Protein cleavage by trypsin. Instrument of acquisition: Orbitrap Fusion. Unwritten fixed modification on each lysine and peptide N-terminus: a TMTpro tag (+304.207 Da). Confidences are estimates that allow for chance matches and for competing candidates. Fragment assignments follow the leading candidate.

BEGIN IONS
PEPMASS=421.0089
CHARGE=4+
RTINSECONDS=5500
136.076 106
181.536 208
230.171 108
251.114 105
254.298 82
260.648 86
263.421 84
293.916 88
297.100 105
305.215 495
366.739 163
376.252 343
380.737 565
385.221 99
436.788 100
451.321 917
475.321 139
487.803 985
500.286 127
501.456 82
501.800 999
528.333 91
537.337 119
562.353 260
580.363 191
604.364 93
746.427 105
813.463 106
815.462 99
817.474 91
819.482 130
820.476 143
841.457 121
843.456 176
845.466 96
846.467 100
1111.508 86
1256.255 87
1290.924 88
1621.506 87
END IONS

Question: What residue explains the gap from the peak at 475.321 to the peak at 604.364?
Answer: With a residue mass of 129.043, glutamate (E) matches the gap of 129.043.

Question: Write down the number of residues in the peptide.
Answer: It contains 9 residues.

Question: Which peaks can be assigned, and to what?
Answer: 451.321 = y1 | 580.363 = y2 | 376.252 = b1 | 475.321 = b2 | 604.364 = b3 | 380.737 = b4^2+ | 501.800 = b6^2+ | 562.353 = y2-18 | 385.221 = internal VER | 305.215 = intact tag

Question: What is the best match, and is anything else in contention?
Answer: AVERLEVEK (confidence 99%)

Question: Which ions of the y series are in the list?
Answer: y1 and y2.